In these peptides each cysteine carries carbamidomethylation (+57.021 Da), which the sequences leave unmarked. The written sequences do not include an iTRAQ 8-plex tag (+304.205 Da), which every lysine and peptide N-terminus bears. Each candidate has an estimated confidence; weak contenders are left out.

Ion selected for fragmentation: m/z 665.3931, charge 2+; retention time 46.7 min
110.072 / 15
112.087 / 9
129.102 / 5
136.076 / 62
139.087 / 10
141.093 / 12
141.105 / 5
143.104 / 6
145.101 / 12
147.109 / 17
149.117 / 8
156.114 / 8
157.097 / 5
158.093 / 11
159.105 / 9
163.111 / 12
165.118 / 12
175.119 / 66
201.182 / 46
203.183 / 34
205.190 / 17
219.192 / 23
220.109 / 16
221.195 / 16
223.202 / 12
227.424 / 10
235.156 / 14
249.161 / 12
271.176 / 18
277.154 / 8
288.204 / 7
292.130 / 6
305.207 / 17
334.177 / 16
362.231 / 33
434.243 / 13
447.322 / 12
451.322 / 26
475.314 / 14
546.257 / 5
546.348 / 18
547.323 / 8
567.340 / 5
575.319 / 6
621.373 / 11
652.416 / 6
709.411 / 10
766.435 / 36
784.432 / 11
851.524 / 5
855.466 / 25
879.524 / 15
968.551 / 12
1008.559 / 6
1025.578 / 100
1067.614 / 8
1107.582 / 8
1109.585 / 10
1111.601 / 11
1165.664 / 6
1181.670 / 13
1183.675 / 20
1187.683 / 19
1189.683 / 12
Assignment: GLAYGLYLR, probability 99%
Mods: only the fixed ones
Calculated monoisotopic mass: 1328.7759 Da
Precursor mass error: -3.2 ppm
Bonds covered: 8 of 8
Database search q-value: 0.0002
Protein: PITH domain-containing protein 1 (PITHD1, A0A8C2Y425)
Organism: Capra hircus
Neutral mass: 1328.772 Da
Residues whose order the peaks leave open: none
Peak labels: 175.12: y1+, 288.20: y2+, 621.37: y5+, 784.43: y6+, 855.47: y7+, 968.55: y8+, 362.23: b1+, 475.31: b2+, 546.35: b3+, 709.41: b4+, 766.44: b5+, 879.52: b6+, 158.09: y1-NH3+, 271.18: y2-NH3+, 434.24: y3-NH3+, 547.32: y4-NH3+, 447.32: a2+, 851.52: a6+, 292.13: AYG internal, 334.18: YGL internal, 112.09: imm. R-NH3, 136.08: imm. Y

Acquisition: The sample comes from Capra hircus. The sample: strain: Anhui white goat; material: ovary; itraq mix: prepubertal and pubertal ovaries. Cleaved with trypsin. Mass spectrometer used: Q Exactive HF.